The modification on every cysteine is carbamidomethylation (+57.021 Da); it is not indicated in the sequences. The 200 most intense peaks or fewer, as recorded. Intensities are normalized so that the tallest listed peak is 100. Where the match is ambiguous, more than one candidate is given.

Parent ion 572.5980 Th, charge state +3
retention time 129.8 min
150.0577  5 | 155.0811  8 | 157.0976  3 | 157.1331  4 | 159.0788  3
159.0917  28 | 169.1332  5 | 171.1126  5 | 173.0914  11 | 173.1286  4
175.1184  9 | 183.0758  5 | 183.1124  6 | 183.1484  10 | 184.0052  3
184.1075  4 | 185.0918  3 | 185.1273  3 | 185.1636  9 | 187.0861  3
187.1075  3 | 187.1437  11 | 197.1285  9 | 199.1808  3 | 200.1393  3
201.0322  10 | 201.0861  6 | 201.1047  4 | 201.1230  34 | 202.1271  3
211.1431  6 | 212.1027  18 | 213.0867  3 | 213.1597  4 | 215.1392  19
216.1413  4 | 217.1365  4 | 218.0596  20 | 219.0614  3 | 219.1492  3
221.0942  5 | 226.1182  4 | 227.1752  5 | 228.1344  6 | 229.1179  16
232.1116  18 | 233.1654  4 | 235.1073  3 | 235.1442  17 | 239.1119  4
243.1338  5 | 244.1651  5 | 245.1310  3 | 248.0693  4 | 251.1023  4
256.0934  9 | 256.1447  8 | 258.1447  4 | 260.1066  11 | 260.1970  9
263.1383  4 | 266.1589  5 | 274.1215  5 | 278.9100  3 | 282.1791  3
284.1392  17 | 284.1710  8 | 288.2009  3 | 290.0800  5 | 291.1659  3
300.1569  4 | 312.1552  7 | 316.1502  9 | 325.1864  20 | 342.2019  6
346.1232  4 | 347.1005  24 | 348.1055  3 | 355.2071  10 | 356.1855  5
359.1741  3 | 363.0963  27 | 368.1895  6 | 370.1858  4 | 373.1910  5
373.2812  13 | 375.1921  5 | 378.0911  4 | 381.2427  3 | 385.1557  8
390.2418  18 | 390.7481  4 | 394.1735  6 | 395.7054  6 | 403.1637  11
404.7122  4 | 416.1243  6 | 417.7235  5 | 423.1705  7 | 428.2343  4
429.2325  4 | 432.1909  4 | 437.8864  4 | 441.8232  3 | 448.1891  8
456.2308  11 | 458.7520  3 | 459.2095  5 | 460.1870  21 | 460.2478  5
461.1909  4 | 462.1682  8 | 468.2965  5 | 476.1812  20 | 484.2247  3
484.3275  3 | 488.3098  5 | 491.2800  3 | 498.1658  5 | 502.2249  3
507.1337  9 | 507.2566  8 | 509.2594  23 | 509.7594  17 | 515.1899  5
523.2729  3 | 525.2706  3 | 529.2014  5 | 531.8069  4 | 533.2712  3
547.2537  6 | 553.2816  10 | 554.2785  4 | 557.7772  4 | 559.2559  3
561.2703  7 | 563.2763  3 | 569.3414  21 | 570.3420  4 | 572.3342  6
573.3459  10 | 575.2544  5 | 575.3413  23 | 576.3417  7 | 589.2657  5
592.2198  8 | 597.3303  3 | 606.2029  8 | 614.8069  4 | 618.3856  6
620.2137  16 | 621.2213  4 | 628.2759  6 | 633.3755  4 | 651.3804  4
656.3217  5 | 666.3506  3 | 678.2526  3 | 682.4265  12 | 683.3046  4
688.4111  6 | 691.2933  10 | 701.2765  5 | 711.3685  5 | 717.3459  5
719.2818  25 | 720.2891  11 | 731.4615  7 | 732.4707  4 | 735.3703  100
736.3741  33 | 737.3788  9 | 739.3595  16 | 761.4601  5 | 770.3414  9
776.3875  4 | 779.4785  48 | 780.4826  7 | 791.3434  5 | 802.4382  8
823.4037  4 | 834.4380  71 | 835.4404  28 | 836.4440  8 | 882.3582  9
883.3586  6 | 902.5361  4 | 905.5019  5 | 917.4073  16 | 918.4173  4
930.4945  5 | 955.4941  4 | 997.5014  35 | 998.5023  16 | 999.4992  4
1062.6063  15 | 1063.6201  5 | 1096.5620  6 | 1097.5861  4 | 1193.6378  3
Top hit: GCEICVYVCSDLLK 99%
PTMs: only the fixed ones
Chemical formula: C72H118N18O24S3
Error: -0.4 ppm
Bond coverage: 11 of 13
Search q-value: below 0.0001
Organism: Aquifex aeolicus
Measured neutral mass: 1714.772 Da
Residues whose order the peaks leave open: G1-C2, L13-K14
Ions assigned: 735.3703 (y6) | 834.4380 (y7) | 997.5014 (y8) | 736.3741 (y6 13C) | 835.4404 (y7 13C) | 363.0963 (internal-CSD) | 719.2818 (b6) | 347.1005 (b3) | 575.3413 (y5) | 460.1870 (b4) | 476.1812 (internal-CSDL) | 218.0596 (b2) | 998.5023 (y8 13C) | 620.2137 (b5) | 373.2812 (y3) | 187.1437 (y3^2) | 720.2891 (b6 13C) | 403.1637 (internal-CEI) | 691.2933 (a6) | 882.3582 (b7) | 316.1502 (internal-SDL) | 737.3788 (y6 13C2) | 260.1970 (y2) | 836.4440 (y7 13C2) | 592.2198 (a5) | 385.1557 (internal-CEI-H2O) | 462.1682 (internal-VCSD) | 423.1705 (internal-CVY) | 576.3417 (y5 13C) | 342.2019 (internal-DLL) | 368.1895 (y6^2) | 883.3586 (b7 13C) | 1096.5620 (y9) | 488.3098 (y4) | 373.1910 (internal-ICV) | 701.2765 (b6-H2O) | 417.7235 (y7^2) | 999.4992 (y8 13C2) | 621.2213 (b5 13C) | 432.1909 (a4) | 461.1909 (b4 13C) | 429.2325 (internal-SDLL) | 348.1055 (b3 13C) | 219.0614 (b2 13C)
Probable co-eluting peptide: EAPNLMPWPITIAHK, charge 3, m/z 573.31; its peaks: 201.0861 (b2) | 284.1710 (y2) | 355.2071 (y3) | 468.2965 (y4) | 525.2706 (b5) | 569.3414 (y5) | 682.4265 (y6) | 779.4785 (y7) | 1062.6063 (y9)

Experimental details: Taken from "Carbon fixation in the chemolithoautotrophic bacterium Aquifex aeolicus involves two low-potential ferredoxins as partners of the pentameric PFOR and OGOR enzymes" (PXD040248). Sample organism: Aquifex aeolicus. Sample conditions: strain: VF5; material: cells; medium: SME mineral medium with thiosulfate under H2/CO2; time: late exponential phase; extract: total protein extract (5% SDS), S-Trap digestion. Enzyme: trypsin. Measured on Q Exactive (HCD).